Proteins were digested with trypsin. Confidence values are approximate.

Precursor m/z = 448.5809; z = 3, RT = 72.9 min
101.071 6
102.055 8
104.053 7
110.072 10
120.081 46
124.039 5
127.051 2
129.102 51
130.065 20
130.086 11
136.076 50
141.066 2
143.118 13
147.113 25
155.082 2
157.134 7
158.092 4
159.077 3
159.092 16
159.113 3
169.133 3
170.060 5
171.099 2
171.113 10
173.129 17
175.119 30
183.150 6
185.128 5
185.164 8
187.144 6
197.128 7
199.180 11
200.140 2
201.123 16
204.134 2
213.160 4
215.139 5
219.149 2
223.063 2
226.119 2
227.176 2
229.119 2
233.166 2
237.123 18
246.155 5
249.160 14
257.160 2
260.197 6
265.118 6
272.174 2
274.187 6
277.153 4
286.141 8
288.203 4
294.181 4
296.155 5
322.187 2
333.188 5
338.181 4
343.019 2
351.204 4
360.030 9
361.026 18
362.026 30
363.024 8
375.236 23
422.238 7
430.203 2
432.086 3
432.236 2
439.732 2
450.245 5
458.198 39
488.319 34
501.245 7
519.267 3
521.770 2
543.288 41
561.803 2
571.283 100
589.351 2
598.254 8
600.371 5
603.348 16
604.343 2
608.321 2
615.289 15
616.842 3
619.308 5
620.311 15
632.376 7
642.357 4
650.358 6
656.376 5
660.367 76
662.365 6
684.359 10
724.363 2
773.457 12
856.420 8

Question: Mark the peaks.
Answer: 102.055: immonium E; 158.092: y1-NH3; 175.119: y1; 257.160: y2-NH3; 274.187: y2; 286.141: b5²⁺; 375.236: y3; 430.203: a4; 458.198: b4; 488.319: y4; 543.288: a5; 571.283: b5; 603.348: y5; 642.357: y6-H2O; 656.376: a6; 660.367: y6; 684.359: b6; 724.363: b7-NH3; 773.457: y7; 856.420: b8

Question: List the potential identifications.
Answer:
1. RDEGIIGDLTVR [firm, 99%]